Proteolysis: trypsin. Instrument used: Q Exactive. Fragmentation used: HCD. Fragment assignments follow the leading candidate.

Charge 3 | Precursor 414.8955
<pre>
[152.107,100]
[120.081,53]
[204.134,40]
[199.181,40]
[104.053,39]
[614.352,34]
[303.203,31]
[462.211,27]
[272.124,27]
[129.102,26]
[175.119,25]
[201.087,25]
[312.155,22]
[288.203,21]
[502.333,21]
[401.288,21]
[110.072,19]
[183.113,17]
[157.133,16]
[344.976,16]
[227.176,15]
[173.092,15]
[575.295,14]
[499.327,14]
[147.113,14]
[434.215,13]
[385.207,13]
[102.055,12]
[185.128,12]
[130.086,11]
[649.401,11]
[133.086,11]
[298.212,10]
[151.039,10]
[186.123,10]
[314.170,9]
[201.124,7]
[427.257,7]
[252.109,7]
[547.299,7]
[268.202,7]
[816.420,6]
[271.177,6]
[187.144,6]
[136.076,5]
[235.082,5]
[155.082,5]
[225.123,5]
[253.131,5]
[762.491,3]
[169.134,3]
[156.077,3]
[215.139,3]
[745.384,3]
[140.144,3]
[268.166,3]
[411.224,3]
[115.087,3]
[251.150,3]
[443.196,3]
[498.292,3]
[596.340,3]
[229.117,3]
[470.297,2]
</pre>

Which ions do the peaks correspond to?
102.06: imm(E) | 104.05: imm(M) | 129.10: y1-H2O+ | 130.09: y1-NH3+ | 147.11: y1+ | 152.11: y3++ | 186.12: y2-H2O+ | 199.18: a2+ | 204.13: y2+ | 227.18: b2+ | 272.12: internal-AEA | 298.21: b3+ | 303.20: y3+ | 314.17: internal-IAE | 385.21: internal-IAEA | 411.22: internal-DK(+68.03)V | 427.26: b4+ | 443.20: internal-MDK(+68.03) | 470.30: a5+ | 498.29: b5+ | 499.33: y4+ | 596.34: y5-H2O+ | 614.35: y5+ | 745.38: y6+

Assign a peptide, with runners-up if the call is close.
- LIAEAMDK(+68.03)VGK, secure, 99%